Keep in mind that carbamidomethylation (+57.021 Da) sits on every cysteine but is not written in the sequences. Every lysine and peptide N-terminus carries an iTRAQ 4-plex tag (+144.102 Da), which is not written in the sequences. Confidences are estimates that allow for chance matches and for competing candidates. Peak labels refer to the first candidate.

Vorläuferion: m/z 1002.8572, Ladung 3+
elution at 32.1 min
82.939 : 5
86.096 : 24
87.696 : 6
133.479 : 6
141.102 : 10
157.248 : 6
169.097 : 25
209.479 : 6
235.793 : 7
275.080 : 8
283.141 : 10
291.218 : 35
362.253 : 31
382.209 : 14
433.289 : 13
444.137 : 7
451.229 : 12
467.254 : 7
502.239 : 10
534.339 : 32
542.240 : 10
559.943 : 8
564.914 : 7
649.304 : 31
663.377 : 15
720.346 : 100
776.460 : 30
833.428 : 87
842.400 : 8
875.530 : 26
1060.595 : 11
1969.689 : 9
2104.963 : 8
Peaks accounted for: 291.218 [y(1)]; 362.253 [y(2)]; 433.289 [y(3)]; 534.339 [y(4)]; 663.377 [y(5)]; 776.460 [y(6)]; 875.530 [y(7)]; 1060.595 [y(9)]; 502.239 [b(3)]; 649.304 [b(4)]; 720.346 [b(5)]; 833.428 [b(6)]; 141.102 [int. PA-CO]; 169.097 [int. PA]; 275.080 [int. NC]; 382.209 [int. PAVN]; 542.240 [int. PAVNC]; 86.096 [imm(L/I)]
Likeliest peptide: ENNFALPAVNCVGTDSINAVLETAAK, probability 0.90
Chemical formula: C124[13C]6H212N34[15N]2O43S
Mass error: +4.2 ppm
Explained intensity: 82%
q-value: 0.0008
Neutral mass: 3005.550 Da

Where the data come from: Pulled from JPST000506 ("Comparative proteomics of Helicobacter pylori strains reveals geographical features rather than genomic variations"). Sample conditions: organism: Helicobacter pylori. Protease used: trypsin.